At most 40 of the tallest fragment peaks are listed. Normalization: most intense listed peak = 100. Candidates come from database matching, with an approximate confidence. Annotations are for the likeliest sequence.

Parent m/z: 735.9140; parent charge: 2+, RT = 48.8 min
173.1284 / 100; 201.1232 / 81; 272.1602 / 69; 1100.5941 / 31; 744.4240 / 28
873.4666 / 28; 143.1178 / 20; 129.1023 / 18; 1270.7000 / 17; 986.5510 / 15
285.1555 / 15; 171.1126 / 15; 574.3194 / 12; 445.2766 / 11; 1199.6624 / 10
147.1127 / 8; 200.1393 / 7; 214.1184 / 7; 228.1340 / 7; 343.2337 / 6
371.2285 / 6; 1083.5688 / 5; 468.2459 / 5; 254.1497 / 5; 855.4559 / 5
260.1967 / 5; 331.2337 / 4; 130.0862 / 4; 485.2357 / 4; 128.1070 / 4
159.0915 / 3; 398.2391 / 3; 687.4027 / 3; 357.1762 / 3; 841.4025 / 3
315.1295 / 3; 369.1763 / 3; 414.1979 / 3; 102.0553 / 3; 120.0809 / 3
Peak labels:
147.1127  y1+ +K
260.1967  y2+ +L
331.2337  y3+ +A
445.2766  y4+ +N
574.3194  y5+ +E
687.4027  y6+ +I
744.4240  y7+ +G
873.4666  y8+ +E
986.5510  y9+ +L
1100.5941  y10+ +N
1199.6624  y11+ +V
1270.7000  y12+ +A
201.1232  b2+ +TV
272.1602  b3+ +A
371.2285  b4+ +V
129.1023  y1-H2O+
130.0862  y1-NH3+
855.4559  y8-H2O+
1083.5688  y10-NH3+
254.1497  b3-H2O+
468.2459  b5-NH3+
173.1284  a2+
343.2337  a4+
143.1178  VA-CO internal
171.1126  VA internal
200.1393  NL-CO internal
214.1184  VN internal
228.1340  NL internal
285.1555  AVN internal
315.1295  ENA internal
357.1762  NLE internal
398.2391  AVNL internal
414.1979  NLEG internal
102.0553  imm. E
Proposed sequence: TVAVNLEGIENALK (99%)
Elemental formula: C64H111N17O22
Calculated monoisotopic mass: 1469.8090 Da
Error: +3.0 ppm
Explained intensity: 97%
Bonds covered: 12 of 13
Protein match: Methyl-coenzyme M reductase I subunit beta (mcrB, O27236)
Order not shown by the fragments: T1-V2

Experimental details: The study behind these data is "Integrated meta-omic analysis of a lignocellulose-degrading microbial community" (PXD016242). The sample: organism: SEM1b microbial consortium (Ruminiclostridium thermocellum, Coprothermobacter proteolyticus, Methanothermobacter thermautotrophicus and others); material: cells from culture; medium: spruce cellulose medium; time: 23 h. Enzyme used for proteolysis: trypsin. Peptides were fragmented with HCD and the spectra were recorded on Q Exactive.